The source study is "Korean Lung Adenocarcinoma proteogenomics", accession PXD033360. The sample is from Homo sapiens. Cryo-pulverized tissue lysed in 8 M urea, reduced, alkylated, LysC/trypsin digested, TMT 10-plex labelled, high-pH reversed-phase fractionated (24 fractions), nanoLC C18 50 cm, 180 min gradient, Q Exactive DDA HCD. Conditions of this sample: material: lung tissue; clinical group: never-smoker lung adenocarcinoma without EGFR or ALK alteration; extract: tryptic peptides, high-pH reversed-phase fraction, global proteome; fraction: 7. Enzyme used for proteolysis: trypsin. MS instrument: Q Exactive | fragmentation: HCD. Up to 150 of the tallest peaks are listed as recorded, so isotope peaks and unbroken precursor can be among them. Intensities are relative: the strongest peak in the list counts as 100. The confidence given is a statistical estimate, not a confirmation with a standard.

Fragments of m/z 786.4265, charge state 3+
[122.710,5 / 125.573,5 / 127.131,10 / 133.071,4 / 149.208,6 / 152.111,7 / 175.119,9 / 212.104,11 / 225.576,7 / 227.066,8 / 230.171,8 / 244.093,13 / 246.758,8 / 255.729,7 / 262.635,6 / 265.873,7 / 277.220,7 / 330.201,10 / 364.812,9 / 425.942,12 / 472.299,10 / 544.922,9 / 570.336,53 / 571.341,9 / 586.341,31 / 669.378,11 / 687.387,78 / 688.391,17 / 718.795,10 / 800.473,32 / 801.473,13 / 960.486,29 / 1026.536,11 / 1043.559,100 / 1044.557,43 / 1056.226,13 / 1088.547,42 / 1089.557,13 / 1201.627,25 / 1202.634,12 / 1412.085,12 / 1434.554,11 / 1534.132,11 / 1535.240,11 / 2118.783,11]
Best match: [+229.1629]-LENTLQDIIQENFPNLAR
Assignment confidence: almost certain
Alternative assignments: none
Modified residues: a TMT 6/10/11-plex tag on the N-terminus
Precursor error: -0.5 ppm
Matched intensity: 75%
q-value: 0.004
Protein match: LINE-1 retrotransposable element ORF1 protein (L1RE1, Q9UN81)
Protein positions: 174-191
Organism: Homo sapiens
Order not shown by the fragments: L1-E2, Q6-D7, E11-F13, P14-A17
Explained peaks: 175.119 [y1] | 570.336 [y5] | 960.486 [y8] | 1088.547 [y9] | 1201.627 [y10] | 472.299 [b2] | 586.341 [b3] | 687.387 [b4] | 800.473 [b5] | 1043.559 [b7] | 669.378 [b4-H2O] | 1026.536 [b7-NH3] | 212.104 [int PN] | 244.093 [int EN] | 230.171 [whole tag] | 127.131 [reporter ion] | 571.341 [y5 13C] | 688.391 [b4 13C] | 801.473 [b5 13C] | 1044.557 [b7 13C] | 1089.557 [y9 13C] | 1202.634 [y10 13C]